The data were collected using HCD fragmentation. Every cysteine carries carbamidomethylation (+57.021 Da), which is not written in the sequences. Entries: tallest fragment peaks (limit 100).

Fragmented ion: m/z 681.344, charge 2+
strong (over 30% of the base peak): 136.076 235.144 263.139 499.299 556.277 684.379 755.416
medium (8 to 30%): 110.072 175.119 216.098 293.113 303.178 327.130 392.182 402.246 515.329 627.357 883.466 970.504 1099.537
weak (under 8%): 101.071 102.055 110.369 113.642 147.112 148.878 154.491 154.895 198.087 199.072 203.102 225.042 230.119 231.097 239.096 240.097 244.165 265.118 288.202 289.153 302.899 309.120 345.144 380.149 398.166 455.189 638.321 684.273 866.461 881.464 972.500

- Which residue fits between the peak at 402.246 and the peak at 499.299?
  That is a gap of 97.053, so it matches proline (P) (residue mass 97.053).

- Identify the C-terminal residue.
  R, that is, arginine.

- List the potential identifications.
  VYESQAGQPVQR
Probability correct: 0.99

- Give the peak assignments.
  {"499.299": "y4", "235.144": "a2", "136.076": "imm(Y)", "684.379": "y6", "755.416": "y7", "263.139": "b2", "175.119": "y1", "970.504": "y9", "392.182": "b3", "883.466": "y8", "293.113": "internal YE", "303.178": "y2", "402.246": "y3", "627.357": "y5", "216.098": "internal SQ", "101.071": "imm(Q)", "265.118": "internal YE-CO", "198.087": "internal SQ-H2O", "102.055": "imm(E)"}

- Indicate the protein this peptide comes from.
  Protein naked cuticle homolog 1 (NKD1, Q969G9), residues 440 to 451.

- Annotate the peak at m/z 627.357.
  The signal at m/z 627.357 is annotated y5: the last 5 residues (QPVQR), charge 1+.